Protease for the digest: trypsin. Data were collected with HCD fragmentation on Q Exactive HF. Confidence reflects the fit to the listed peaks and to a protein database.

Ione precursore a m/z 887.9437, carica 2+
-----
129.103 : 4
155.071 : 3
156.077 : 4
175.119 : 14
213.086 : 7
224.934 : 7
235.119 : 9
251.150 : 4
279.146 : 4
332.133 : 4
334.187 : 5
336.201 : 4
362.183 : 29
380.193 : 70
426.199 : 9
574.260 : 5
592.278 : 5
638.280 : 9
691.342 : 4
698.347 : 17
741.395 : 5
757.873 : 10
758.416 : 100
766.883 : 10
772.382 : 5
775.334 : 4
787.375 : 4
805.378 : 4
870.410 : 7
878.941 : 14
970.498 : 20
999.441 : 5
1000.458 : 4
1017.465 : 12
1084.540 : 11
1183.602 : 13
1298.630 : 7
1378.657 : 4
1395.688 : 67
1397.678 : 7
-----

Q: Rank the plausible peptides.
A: ELHPDVNPDPKTQER (prob. 0.99)

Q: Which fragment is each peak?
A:
m/z 175.119: y1
m/z 213.086: internal PD
m/z 235.119: internal HP
m/z 251.150: internal LH
m/z 362.183: b3-H2O
m/z 380.193: b3
m/z 426.199: internal PDVN
m/z 574.260: b5-H2O
m/z 592.278: b5
m/z 638.280: internal PDVNPD
m/z 691.342: b6
m/z 698.347: y12++
m/z 741.395: y6-NH3
m/z 757.873: y13-H2O++
m/z 758.416: y6
m/z 766.883: y13++
m/z 787.375: b7-H2O
m/z 805.378: b7
m/z 878.941: precursor-H2O++
m/z 970.498: y8
m/z 1017.465: b9
m/z 1084.540: y9
m/z 1183.602: y10
m/z 1298.630: y11
m/z 1378.657: y12-NH3
m/z 1395.688: y12

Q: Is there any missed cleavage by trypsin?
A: 1 left uncut: after K11.

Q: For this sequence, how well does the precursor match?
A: Calculation gives m/z 887.9396, hence an error of +4.7 ppm.

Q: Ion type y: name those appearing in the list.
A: y1, y6, y8, y9, y10, y11, y12 and y13.